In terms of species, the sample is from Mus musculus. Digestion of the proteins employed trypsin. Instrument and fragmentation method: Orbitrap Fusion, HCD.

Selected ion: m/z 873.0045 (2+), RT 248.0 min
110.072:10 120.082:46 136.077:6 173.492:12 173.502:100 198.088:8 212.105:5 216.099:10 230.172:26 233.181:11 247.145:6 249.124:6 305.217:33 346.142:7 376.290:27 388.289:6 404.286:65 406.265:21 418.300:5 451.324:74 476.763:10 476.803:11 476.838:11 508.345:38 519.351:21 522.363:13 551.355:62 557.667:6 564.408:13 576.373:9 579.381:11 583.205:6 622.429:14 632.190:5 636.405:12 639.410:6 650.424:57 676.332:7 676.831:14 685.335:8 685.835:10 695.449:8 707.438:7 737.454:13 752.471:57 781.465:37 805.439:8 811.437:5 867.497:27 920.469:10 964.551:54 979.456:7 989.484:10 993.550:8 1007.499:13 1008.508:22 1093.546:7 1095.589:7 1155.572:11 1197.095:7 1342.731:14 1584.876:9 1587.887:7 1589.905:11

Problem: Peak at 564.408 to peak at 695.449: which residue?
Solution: A gap of 131.041 fits methionine (M), residue mass 131.040.

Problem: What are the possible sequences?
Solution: [TMTpro]-VFVMPN[Deamidated]GMLK[TMTpro]
Match confidence: 99%
Alternative assignments: none found

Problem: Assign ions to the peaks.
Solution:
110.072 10 none
120.082 46 imm. F
136.077 6 none
173.492 12 none
173.502 100 none
198.088 8 none
212.105 5 none
216.099 10 none
230.172 26 none
233.181 11 none
247.145 6 int(FV)
249.124 6 none
305.217 33 intact tag
346.142 7 none
376.290 27 a1+
388.289 6 none
404.286 65 b1+
406.265 21 none
418.300 5 none
451.324 74 y1+
476.763 10 none
476.803 11 none
476.838 11 none
508.345 38 none
519.351 21 none
522.363 13 none
551.355 62 b2+
557.667 6 none
564.408 13 y2+
576.373 9 none
579.381 11 none
583.205 6 none
622.429 14 a3+
632.190 5 none
636.405 12 none
639.410 6 none
650.424 57 b3+
676.332 7 none
676.831 14 none
685.335 8 none
685.835 10 none
695.449 8 y3+
707.438 7 none
737.454 13 none
752.471 57 y4+
781.465 37 b4+
805.439 8 none
811.437 5 none
867.497 27 y5+
920.469 10 none
964.551 54 y6+
979.456 7 none
989.484 10 none
993.550 8 b6+
1007.499 13 none
1008.508 22 none
1093.546 7 none
1095.589 7 y7+
1155.572 11 none
1197.095 7 none
1342.731 14 none
1584.876 9 none
1587.887 7 none
1589.905 11 none

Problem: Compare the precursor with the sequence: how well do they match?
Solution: With a calculated m/z of 873.0029, the error comes to +1.8 ppm.